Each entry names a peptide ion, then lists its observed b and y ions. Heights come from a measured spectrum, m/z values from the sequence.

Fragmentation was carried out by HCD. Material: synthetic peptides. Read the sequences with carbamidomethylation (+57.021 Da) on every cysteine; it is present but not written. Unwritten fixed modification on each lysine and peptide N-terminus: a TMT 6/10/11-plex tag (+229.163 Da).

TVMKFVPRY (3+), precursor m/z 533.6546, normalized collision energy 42
1169.6703 | 4.00 y7
1038.6298 | 4.00 y6
681.3719 | 14.00 y5
634.8730 | 9.00 y8^2+
631.3907 | 17.00 b7^2+
585.3387 | 8.00 y7^2+
582.8644 | 41.99 b6^2+
561.3268 | 20.00 b3
533.3302 | 100.00 b5^2+
459.7960 | 96.00 b4^2+
435.2350 | 26.00 y3
430.2863 | 29.00 b2
338.1823 | 3.00 y2
331.2179 | 20.00 b1
182.0812 | 4.00 y1

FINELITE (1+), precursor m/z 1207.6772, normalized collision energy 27
1060.6240 | 35.01 b7
959.5764 | 100.00 b6
846.4922 | 89.99 b5
733.4082 | 50.98 b4
604.3656 | 14.00 b3
490.3227 | 22.00 b2
377.2386 | 16.00 b1

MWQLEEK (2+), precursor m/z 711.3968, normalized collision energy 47
1061.5829 | 1.00 y6
917.4752 | 3.00 b5
875.5035 | 2.00 y5
788.4327 | 5.00 b4
747.4450 | 6.00 y4
675.3486 | 27.00 b3
634.3609 | 8.00 y3
547.2900 | 27.00 b2
505.3183 | 15.00 y2
376.2757 | 31.01 y1
361.2107 | 100.00 b1

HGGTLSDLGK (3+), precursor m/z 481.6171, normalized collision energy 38
897.4628 | 9.00 b7
782.4358 | 1.00 b6
748.4402 | 10.00 y5
695.4038 | 4.00 b5
661.4082 | 10.00 y4
582.3197 | 36.01 b4
546.3813 | 22.00 y3
510.3004 | 1.00 y8^2+
481.2720 | 16.00 b3
449.2350 | 9.00 b7^2+
433.2972 | 100.00 y2
424.2506 | 5.00 b2
391.7216 | 3.00 b6^2+
376.2757 | 15.00 y1
367.2291 | 12.00 b1
348.2055 | 4.00 b5^2+
291.6635 | 17.00 b4^2+
273.6943 | 2.00 y3^2+
241.1397 | 10.00 b3^2+
212.6289 | 5.00 b2^2+
184.1182 | 3.00 b1^2+

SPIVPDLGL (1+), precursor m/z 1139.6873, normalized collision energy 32
1008.5927 | 2.00 b8
951.5712 | 4.00 b7
838.4872 | 17.00 b6
823.4924 | 4.00 y8
626.4075 | 100.00 b4
613.3555 | 5.00 y6
527.3391 | 64.01 b3
514.2871 | 22.00 y5
414.2550 | 2.00 b2
317.2022 | 32.01 b1
302.2074 | 2.00 y3

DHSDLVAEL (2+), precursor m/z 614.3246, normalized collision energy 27
1096.5472 | 3.00 b8
967.5046 | 24.00 b7
896.4675 | 38.99 b6
797.3991 | 22.00 b5
684.3151 | 10.00 b4
569.2881 | 3.00 b3
548.7772 | 91.99 b8^2+
484.2560 | 96.00 b7^2+
482.2561 | 2.00 b2
448.7374 | 91.02 b6^2+
431.2500 | 3.00 y4
399.2032 | 100.00 b5^2+
342.6612 | 23.00 b4^2+
332.1816 | 10.00 y3
261.1445 | 8.00 y2
132.1019 | 3.00 y1

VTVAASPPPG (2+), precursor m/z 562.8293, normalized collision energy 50
758.4610 | 5.00 b6
671.4290 | 28.00 b5
600.3918 | 77.98 b4
529.3547 | 79.00 b3
430.2863 | 87.99 b2
367.1976 | 9.00 y4
329.2386 | 56.01 b1
270.1448 | 100.00 y3
173.0921 | 99.02 y2

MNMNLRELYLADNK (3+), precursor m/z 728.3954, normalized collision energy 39
1194.6567 | 9.00 y8
1065.6141 | 7.00 y7
952.5301 | 17.00 y6
911.9878 | 9.00 y13^2+
904.4553 | 5.00 b13^2+
854.9663 | 6.00 y12^2+
847.4338 | 54.98 b12^2+
833.4211 | 15.00 b5
789.9203 | 10.00 b11^2+
789.4668 | 34.01 y5
754.4018 | 13.00 b10^2+
732.4246 | 5.00 y10^2+
720.3370 | 31.01 b4
697.8597 | 18.01 b9^2+
676.3827 | 54.98 y4
616.3281 | 9.00 b8^2+
606.2941 | 14.00 b3
605.3456 | 30.00 y3
559.7860 | 16.00 b7^2+
495.2647 | 21.00 b6^2+
490.3187 | 100.00 y2
475.2536 | 23.00 b2
376.2757 | 48.00 y1
361.2107 | 21.00 b1

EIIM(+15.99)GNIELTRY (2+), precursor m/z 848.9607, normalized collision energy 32
1338.7086 | 16.66 y11
1225.6245 | 16.66 y10
1145.6074 | 25.00 b8
1112.5405 | 16.66 y9
1016.5648 | 8.33 b7
965.5051 | 50.00 y8
903.4807 | 16.66 b6
794.4407 | 16.66 y6
789.4378 | 25.00 b5
758.4238 | 16.66 b11^2+
732.4163 | 16.66 b4
681.3566 | 8.33 y5
585.3809 | 66.65 b3
552.3140 | 33.33 y4
472.2969 | 91.65 b2
439.2299 | 8.33 y3
359.2128 | 100.00 b1
338.1823 | 8.33 y2